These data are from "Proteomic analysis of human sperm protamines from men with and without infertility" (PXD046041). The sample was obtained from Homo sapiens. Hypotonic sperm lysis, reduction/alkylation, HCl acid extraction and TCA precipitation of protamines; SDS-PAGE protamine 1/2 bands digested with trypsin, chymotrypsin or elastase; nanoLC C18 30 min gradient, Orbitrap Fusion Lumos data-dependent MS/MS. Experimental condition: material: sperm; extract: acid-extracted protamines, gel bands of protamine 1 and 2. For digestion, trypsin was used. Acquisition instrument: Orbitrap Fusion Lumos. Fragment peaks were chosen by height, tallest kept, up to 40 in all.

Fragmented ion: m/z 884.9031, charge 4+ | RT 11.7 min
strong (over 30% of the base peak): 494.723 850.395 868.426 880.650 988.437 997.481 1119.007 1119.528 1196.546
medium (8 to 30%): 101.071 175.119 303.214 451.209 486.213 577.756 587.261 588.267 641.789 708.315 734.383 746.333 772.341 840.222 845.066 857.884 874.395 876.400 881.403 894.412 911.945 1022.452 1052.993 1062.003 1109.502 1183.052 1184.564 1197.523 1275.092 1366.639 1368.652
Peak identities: 101.071 -> imm Q, 175.119 -> y1, 303.214 -> y2, 451.209 -> b5, 486.213 -> b10-NH3^2+, 494.723 -> b10^2+, 577.756 -> b12-H2O^2+, 588.267 -> b6, 641.789 -> b13-H2O^2+, 708.315 -> b14^2+, 734.383 -> y6, 746.333 -> b8, 772.341 -> b15^2+, 850.395 -> y24^3+, 857.884 -> b17^2+, 868.426 -> y16^2+, 874.395 -> b9, 876.400 -> y7-H2O, 880.650 -> precursor-NH3^4+, 894.412 -> y7, 911.945 -> y17^2+, 988.437 -> b10, 997.481 -> y19^2+, 1052.993 -> y20-NH3^2+, 1109.502 -> y9, 1119.007 -> y21^2+, 1183.052 -> y22^2+, 1196.546 -> y10, 1275.092 -> y24^2+, 1366.639 -> y12
Rank 1: GGQAHHGTQNPSQDQGNSPSGKGLSSQC(cam)SNTEKR [99%]
Modifications: carbamidomethylation on C28
Molecular formula: C138H222N52O56S
Mass error: -0.3 ppm
Bonds covered: 18 of 33
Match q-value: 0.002
Source protein: Semenogelin-2 (SEMG2, Q02383)
Protein's organism: Homo sapiens
Stretches of unproven order: G1-H5, G7-T8, P11-S12, G16-N17, P19-K22, G23-L24, S26-Q27, S29-E32